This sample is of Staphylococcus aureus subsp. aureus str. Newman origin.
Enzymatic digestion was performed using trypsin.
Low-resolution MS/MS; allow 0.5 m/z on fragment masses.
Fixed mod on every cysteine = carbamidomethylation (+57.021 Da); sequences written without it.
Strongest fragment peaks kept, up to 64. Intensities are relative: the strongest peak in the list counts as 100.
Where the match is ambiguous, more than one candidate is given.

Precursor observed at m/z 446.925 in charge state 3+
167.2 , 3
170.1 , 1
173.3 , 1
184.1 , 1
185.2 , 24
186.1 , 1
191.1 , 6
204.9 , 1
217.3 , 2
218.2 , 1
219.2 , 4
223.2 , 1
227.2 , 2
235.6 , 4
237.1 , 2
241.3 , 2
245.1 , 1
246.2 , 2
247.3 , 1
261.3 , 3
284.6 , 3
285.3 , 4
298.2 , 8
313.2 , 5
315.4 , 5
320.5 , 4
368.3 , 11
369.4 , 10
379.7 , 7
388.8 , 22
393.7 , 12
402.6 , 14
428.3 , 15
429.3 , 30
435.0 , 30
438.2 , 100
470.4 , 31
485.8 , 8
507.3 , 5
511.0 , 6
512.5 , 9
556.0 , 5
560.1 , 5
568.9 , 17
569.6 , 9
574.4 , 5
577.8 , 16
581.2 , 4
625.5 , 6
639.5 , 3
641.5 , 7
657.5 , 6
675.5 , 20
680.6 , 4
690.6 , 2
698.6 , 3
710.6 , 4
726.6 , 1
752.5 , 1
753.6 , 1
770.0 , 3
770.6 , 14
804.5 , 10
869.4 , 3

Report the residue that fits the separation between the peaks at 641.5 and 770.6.
With a residue mass of 129.0, glutamate (E) matches the gap of 129.1.

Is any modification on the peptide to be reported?
Modified: yes (a heavy SILAC label on R13).

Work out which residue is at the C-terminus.
Arginine, symbol R.

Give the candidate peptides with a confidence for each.
* ALQSAGLEVTAIR[Label:13C(6)15N(4)] (99%)

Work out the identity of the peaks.
185.2: y1 or b2, 298.2: y2, 313.2: b3, 435.0: y8²⁺, 470.4: y4, 485.8: b10²⁺, 512.5: b11-H2O²⁺, 568.9: b12-H2O²⁺ or y11-H2O²⁺, 577.8: y11²⁺ or b12²⁺, 641.5: b7, 698.6: y6, 770.6: b8